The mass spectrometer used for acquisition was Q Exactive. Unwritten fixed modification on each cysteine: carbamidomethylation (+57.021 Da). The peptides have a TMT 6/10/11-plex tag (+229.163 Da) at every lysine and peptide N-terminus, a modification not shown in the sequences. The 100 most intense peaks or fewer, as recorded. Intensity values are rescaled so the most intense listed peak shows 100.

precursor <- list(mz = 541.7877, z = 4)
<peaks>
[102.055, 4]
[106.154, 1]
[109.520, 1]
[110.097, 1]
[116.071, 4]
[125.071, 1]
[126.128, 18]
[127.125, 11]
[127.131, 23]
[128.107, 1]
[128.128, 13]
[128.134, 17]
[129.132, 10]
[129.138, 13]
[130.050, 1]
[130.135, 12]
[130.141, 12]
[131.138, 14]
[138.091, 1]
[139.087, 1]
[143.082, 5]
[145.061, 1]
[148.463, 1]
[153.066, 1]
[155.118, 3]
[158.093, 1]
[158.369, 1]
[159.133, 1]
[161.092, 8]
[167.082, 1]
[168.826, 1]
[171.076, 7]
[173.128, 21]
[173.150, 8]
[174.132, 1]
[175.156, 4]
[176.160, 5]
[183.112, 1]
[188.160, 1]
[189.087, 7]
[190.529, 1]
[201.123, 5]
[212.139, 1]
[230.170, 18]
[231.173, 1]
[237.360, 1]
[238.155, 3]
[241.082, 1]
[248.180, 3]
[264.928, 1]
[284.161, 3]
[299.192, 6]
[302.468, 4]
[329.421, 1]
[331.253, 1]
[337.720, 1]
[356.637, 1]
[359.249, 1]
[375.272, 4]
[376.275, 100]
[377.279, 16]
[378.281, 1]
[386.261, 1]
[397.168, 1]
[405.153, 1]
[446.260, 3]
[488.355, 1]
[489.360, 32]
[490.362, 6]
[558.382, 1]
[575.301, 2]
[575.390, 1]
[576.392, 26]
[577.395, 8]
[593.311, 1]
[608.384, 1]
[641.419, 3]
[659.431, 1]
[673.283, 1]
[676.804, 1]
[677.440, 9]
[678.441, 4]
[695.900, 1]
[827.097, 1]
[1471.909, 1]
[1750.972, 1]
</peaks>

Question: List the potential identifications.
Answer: S[+79.9663]FEERVETTVTSLK (prob. 98%)

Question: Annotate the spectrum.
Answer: 102.055 = immonium E, 126.128 = tag reporter, 127.125 = tag reporter, 127.131 = tag reporter, 128.128 = tag reporter, 128.134 = tag reporter, 129.132 = tag reporter, 129.138 = tag reporter, 130.135 = tag reporter, 130.141 = tag reporter, 131.138 = tag reporter, 161.092 = TS-CO internal, 171.076 = TS-H2O internal, 173.128 = TV-CO internal, 174.132 = TV-CO internal iso1, 183.112 = TV-H2O internal, 189.087 = TS internal, 201.123 = TV internal, 230.170 = whole tag, 231.173 = whole tag iso1, 359.249 = y1-NH3, 376.275 = y1, 377.279 = y1 iso1, 378.281 = y1 iso2, 397.168 = b1, 446.260 = b2-H3PO4, 489.360 = y2, 490.362 = y2 iso1, 558.382 = y3-H2O, 575.301 = b3-H3PO4, 576.392 = y3, 577.395 = y3 iso1, 659.431 = y4-H2O, 673.283 = b3, 677.440 = y4, 678.441 = y4 iso1

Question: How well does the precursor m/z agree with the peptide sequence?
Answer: By calculation the m/z is 541.7880, which means an error of -0.6 ppm.

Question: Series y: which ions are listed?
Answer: y1, y2, y3 and y4.